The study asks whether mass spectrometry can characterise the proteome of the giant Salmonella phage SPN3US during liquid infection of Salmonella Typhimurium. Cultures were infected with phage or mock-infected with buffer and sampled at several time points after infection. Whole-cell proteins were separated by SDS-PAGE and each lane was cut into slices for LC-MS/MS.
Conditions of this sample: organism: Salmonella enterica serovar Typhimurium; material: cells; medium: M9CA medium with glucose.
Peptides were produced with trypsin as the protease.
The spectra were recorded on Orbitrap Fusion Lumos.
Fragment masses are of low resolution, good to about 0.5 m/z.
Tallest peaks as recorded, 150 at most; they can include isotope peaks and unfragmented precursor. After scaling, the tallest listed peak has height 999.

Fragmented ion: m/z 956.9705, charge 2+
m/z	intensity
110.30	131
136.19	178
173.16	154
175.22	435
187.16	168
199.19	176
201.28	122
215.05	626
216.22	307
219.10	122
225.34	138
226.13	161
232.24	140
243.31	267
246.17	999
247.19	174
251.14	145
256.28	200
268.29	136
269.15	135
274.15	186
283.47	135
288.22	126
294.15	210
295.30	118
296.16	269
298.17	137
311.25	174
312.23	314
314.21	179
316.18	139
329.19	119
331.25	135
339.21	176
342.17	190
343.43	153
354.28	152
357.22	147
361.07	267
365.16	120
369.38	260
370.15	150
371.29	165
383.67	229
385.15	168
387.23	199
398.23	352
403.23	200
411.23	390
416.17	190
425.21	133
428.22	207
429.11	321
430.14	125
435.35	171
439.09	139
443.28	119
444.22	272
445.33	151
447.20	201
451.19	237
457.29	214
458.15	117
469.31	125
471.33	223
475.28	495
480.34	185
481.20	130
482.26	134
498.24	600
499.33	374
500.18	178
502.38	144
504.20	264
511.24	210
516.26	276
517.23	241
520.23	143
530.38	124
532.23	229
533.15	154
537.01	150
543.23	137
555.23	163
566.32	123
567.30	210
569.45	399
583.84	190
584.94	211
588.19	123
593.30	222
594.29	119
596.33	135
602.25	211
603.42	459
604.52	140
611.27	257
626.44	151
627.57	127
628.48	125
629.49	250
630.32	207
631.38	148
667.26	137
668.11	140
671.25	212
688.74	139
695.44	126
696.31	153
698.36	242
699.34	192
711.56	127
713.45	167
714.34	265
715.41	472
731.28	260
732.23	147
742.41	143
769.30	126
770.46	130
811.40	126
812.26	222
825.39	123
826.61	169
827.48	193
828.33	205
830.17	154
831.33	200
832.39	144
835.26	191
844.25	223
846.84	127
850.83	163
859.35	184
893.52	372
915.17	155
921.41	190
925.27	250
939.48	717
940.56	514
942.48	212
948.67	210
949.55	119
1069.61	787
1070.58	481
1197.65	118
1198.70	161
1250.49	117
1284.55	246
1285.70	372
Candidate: EIADSLSQLPQQQNDAR, 99%
PTMs: none
Molecular formula: C78H129N25O31
Theoretical neutral mass: 1911.9286 Da
Share of listed intensity explained: 30%
Bonds covered: 14 of 16
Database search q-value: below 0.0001
Precursor neutral mass: 1911.926 Da
Identified fragments:
* 175.22 = y1
* 246.17 = y2
* 361.07 = y3
* 475.28 = y4
* 603.42 = y5
* 731.28 = y6
* 859.35 = y7
* 1069.61 = y9
* 1197.65 = y10
* 1284.55 = y11
* 243.31 = b2
* 314.21 = b3
* 429.11 = b4
* 516.26 = b5
* 629.49 = b6
* 296.16 = b3-H2O
* 411.23 = b4-H2O
* 498.24 = b5-H2O
* 611.27 = b6-H2O
* 698.36 = b7-H2O
* 215.05 = a2
* 939.48 = b9-H2O or y8-NH3
* 430.14 = b4 isotope
* 604.52 = y5 isotope
* 732.23 = y6 isotope
* 1070.58 = y9 isotope